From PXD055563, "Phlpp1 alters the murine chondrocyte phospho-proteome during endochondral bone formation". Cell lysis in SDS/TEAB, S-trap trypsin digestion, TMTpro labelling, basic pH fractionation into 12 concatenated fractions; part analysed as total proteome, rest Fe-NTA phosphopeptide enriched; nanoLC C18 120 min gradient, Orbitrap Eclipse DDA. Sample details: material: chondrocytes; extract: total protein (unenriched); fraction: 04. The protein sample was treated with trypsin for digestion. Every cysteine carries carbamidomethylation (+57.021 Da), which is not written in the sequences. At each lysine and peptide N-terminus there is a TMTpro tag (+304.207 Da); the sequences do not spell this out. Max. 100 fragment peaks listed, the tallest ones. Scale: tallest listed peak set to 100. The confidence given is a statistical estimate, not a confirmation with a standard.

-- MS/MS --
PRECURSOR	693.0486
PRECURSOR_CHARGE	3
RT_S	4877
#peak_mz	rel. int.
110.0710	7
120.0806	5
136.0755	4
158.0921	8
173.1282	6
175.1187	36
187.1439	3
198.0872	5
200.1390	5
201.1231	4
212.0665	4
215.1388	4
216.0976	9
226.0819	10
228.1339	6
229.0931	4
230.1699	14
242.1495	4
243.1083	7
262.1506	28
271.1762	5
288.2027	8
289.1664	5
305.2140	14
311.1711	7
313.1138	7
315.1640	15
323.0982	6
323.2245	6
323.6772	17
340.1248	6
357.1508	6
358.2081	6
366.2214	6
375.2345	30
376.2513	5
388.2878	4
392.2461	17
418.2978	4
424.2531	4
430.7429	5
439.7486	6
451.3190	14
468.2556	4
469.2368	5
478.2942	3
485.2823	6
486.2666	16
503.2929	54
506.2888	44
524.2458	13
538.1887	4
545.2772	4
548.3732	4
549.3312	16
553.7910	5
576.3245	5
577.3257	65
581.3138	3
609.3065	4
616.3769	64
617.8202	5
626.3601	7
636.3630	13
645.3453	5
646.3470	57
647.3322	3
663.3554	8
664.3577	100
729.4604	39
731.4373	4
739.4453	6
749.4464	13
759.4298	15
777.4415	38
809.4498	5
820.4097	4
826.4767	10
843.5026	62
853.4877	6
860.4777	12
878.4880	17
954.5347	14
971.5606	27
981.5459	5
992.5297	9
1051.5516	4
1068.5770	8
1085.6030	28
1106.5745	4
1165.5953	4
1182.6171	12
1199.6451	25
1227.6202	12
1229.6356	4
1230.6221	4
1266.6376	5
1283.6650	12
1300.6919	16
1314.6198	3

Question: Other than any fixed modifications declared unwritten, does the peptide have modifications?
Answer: No, none.

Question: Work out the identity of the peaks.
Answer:
m/z 175.1187: y1
m/z 288.2027: y2
m/z 375.2345: y3
m/z 503.2929: y4
m/z 616.3769: y5
m/z 729.4604: y6
m/z 843.5026: y7
m/z 971.5606: y8
m/z 1085.6030: y9
m/z 1199.6451: y10
m/z 1300.6919: y11
m/z 392.2461: b1
m/z 506.2888: b2
m/z 577.3257: b3
m/z 664.3577: b4
m/z 777.4415: b5
m/z 878.4880: b6
m/z 992.5297: b7
m/z 1106.5745: b8
m/z 158.0921: y1-NH3
m/z 271.1762: y2-NH3
m/z 358.2081: y3-NH3
m/z 485.2823: y4-H2O
m/z 486.2666: y4-NH3
m/z 826.4767: y7-NH3
m/z 954.5347: y8-NH3
m/z 1068.5770: y9-NH3
m/z 1182.6171: y10-NH3
m/z 1283.6650: y11-NH3
m/z 646.3470: b4-H2O
m/z 647.3322: b4-NH3
m/z 759.4298: b5-H2O
m/z 860.4777: b6-H2O
m/z 478.2942: a2
m/z 549.3312: a3
m/z 636.3630: a4
m/z 749.4464: a5
m/z 173.1282: internal SL-CO
m/z 187.1439: internal LT-CO
m/z 198.0872: internal TN-H2O
m/z 200.1390: internal NL-CO
m/z 201.1231: internal SL
m/z 215.1388: internal LT
m/z 216.0976: internal TN
m/z 228.1339: internal NL
m/z 229.0931: internal NN
m/z 242.1495: internal IQ
m/z 243.1083: internal NQ
m/z 357.1508: internal NNQ
m/z 305.2140: intact tag

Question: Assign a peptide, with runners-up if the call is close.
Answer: SNASLTNNQNLIQSLR
Probability correct: 99%

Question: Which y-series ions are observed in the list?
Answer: y1, y2, y3, y4, y5, y6, y7, y8, y9, y10 and y11.

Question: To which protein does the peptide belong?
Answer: Nucleoprotein TPR (Tpr, F6ZDS4), residues 1459 to 1474.